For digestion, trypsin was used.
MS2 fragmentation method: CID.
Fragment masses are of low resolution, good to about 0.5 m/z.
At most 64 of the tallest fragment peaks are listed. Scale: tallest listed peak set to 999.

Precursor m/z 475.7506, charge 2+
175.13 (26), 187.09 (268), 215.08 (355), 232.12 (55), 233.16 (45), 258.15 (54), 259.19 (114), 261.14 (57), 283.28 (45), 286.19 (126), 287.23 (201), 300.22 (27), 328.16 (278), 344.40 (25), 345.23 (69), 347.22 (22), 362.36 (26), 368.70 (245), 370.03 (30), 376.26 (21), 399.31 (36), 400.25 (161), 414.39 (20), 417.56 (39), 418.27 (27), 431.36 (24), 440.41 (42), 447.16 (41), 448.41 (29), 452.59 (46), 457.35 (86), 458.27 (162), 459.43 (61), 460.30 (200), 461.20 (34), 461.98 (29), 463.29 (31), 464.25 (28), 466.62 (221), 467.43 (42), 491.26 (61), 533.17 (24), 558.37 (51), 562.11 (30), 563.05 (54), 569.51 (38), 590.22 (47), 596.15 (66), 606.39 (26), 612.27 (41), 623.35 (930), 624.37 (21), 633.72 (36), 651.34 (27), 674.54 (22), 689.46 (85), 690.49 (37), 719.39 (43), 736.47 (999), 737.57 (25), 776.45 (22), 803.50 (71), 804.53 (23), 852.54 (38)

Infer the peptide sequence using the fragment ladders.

The precursor m/z of 475.7506 at charge 2+ translates to a neutral mass of 949.487 Da.

y ladder, read from the C-terminal end, beginning with water plus a proton (19.018):
y1 175.13: +156.11 = R
y2 232.12: +56.99 = G
y3 345.23: +113.11 = L/I
y4 460.30: +115.07 = D
y5 623.35: +163.05 = Y
y6 736.47: +113.12 = L/I
From: last y ion; to: whole peptide (MH+); difference: 214.02 = maybe D + V, or L/I + T; order not shown

b-ion series, N-terminus onward, starting at 1.007 (a proton):
b2 215.08: +214.07 = maybe D + V, or L/I + T; order not shown
b3 328.16: +113.08 = L/I
b4 491.26: +163.10 = Y
b ion 776.45: +285.19 = maybe E + R, or V + W; order not shown
Last b -> MH+ - H2O (whole peptide): 156.03 = R

Sequence with mass gaps: {214.07}LYDLGR. Read L as L or I.

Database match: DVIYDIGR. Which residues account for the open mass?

The gap of 214.07 is DV, calculated 214.095.
Peptide mass: 949.487 Da (calculated).

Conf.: very high
Annotation:
mz,ion
175.13,y1
232.12,y2
345.23,y3
460.30,y4
623.35,y5
736.47,y6
368.70,y6^2
215.08,b2
328.16,b3
491.26,b4
776.45,b7
187.09,a2
300.22,a3
463.29,a4
466.62,precursor-18^2
461.20,y4+i
624.37,y5+i
737.57,y6+i